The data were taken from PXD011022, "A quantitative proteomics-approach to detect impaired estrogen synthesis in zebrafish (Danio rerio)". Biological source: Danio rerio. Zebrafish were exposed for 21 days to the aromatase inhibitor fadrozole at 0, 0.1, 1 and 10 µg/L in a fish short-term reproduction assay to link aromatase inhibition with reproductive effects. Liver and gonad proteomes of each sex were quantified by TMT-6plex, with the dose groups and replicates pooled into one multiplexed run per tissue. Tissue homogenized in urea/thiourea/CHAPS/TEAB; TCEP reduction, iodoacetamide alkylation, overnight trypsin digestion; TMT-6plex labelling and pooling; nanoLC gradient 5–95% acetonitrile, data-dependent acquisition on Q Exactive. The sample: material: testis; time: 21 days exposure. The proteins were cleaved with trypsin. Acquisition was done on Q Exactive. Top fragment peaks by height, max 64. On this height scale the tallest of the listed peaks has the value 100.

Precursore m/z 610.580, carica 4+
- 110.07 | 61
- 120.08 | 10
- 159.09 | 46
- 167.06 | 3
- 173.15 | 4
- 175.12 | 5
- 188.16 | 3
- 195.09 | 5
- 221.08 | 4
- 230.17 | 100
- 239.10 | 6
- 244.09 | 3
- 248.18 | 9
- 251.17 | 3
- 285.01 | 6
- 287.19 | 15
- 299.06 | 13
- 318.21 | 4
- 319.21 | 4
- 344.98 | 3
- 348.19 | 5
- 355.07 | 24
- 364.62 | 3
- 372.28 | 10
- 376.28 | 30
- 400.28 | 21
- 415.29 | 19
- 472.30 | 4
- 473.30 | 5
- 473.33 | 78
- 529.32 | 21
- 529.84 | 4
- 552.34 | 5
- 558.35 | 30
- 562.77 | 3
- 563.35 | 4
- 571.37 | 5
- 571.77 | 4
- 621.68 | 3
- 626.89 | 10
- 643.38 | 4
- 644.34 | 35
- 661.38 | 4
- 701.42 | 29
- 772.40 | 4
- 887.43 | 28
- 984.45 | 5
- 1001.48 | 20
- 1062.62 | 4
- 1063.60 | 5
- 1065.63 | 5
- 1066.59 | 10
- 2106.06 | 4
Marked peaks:
immonium H 110.07
immonium W 159.09
int(HG) 195.09
intact tag 230.17
int(DQ) 244.09
b1 287.19
a2 372.28
y1 376.28
b2 400.28
int(GK[TMT6plex]) 415.29
y2 473.33
b3 529.32
y5++ 529.84
int(HGK[TMT6plex]) 552.34
y6++ 558.35
y7++ 626.89
int(GK[TMT6plex]PM) 643.38
b4 644.34
y4 701.42
b5 772.40
b6 887.43
b7-NH3 984.45
b7 1001.48
Proposed sequence: [TMT6plex]-GIEDQDNWHGK[TMT6plex]PMPK[TMT6plex]
Certainty: confident, 99%
Modified residues: a TMT 6/10/11-plex tag on the N-terminus, a TMT 6/10/11-plex tag on K11 and a TMT 6/10/11-plex tag on K15 | Formula: C100[13C]12H174N25[15N]3O30S | Theoretical neutral mass: 2438.2985 Da | Share of listed intensity explained: 78% | Bond coverage: 13 of 14 | Taxon: Danio rerio | Observed mass: 2438.291 Da